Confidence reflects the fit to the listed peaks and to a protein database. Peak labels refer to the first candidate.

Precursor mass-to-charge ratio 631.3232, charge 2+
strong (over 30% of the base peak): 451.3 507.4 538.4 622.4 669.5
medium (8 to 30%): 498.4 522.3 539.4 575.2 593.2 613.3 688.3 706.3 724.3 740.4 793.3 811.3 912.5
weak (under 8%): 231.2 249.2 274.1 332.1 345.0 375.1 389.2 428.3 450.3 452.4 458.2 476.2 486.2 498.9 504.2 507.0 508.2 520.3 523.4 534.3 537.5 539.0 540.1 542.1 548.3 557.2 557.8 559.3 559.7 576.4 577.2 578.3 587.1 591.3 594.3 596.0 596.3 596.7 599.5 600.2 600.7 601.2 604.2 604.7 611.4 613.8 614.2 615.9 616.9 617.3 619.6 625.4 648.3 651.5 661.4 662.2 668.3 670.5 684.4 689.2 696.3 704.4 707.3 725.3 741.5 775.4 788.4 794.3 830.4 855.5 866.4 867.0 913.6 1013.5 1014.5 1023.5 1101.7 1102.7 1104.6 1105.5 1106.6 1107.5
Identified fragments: b3-H2O = 332.1, y1 = 451.3, y1 isotope = 452.4, y7-H2O++ = 498.4, b5-H2O = 504.2, y7++ = 507.4, b5 = 522.3, b5 isotope = 523.4, y2 = 538.4, y8++ = 557.8, b6-H2O = 575.2, b6-H2O isotope = 576.4, b6 = 593.2, b6 isotope = 594.3, precursor-H2O++ = 622.4, y3 = 669.5, y3 isotope = 670.5, b7-H2O = 706.3, b7-H2O isotope = 707.3, b7 = 724.3, b7 isotope = 725.3, y4 = 740.4, y4 isotope = 741.5, b8-H2O = 793.3, b8-H2O isotope = 794.3, b8 = 811.3, y5 = 855.5, y6 = 912.5, y6 isotope = 913.6, y7 = 1013.5, y7 isotope = 1014.5
Top hit: FTTGDAMSK[TMTpro] (0.99)
Modified residues: a TMTpro tag on K9
Chemical formula: C48[13C]7H89N11[15N]2O18S
Calculated mass: 1260.6345 Da
Precursor mass error: -2.1 ppm
Source protein: Coactosin-like protein (COTL1, Q14019)
Protein's organism: Homo sapiens
Stretches of unproven order: none

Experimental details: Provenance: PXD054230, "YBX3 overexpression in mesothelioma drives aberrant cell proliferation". The material is from Homo sapiens. Sample conditions: material: cultured cells; mixed conditions: mesothelioma patient-derived cell lines 7T, 8T, 13T and healthy primary control cells. The peptides result from digestion with trypsin. Fragment spectra were generated by CID and measured on Orbitrap Fusion Lumos. Low-resolution MS/MS; allow 0.5 m/z on fragment masses.